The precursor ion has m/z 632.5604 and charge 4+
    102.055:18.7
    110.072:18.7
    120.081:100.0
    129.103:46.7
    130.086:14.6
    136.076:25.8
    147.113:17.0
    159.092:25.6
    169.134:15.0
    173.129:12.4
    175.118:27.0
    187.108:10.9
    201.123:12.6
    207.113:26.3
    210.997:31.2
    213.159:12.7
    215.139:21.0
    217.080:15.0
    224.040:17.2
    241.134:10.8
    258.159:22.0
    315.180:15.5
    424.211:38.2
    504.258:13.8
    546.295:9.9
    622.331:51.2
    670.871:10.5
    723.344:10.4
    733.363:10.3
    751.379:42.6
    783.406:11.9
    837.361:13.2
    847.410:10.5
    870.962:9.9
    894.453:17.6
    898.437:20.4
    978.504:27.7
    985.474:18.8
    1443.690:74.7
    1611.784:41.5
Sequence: FREHLQTISSEDVSFEGNLYR
Chance of being right: 90%
Alternative assignments: n/a
Precursor error: -0.6 ppm | Explained intensity: 57% | Backbone bonds with an ion: 6 of 20 | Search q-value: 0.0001 | Protein's organism: Bacillus subtilis | Neutral mass: 2526.212 Da | Order taken from the database: F1-D12, G17-Y20
Interpreted peaks: 175.118 y1 +R | 622.331 y5 | 751.379 y6 +E | 898.437 y7 +F | 985.474 y8 +S | 1443.690 b12 | 733.363 y6-H2O | 894.453 b7-H2O | 1611.784 b14-H2O | 173.129 IS-CO internal | 187.108 VS internal | 201.123 IS internal | 215.139 TI internal | 217.080 SE internal | 102.055 imm. E | 110.072 imm. H | 120.081 imm. F | 136.076 imm. Y

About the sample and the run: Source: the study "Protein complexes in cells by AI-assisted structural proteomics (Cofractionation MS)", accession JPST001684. Organism of origin: Bacillus subtilis subsp. subtilis str. 168. The sample: strain: 168. The peptides result from digestion with trypsin. Mass spectrometer: Q Exactive.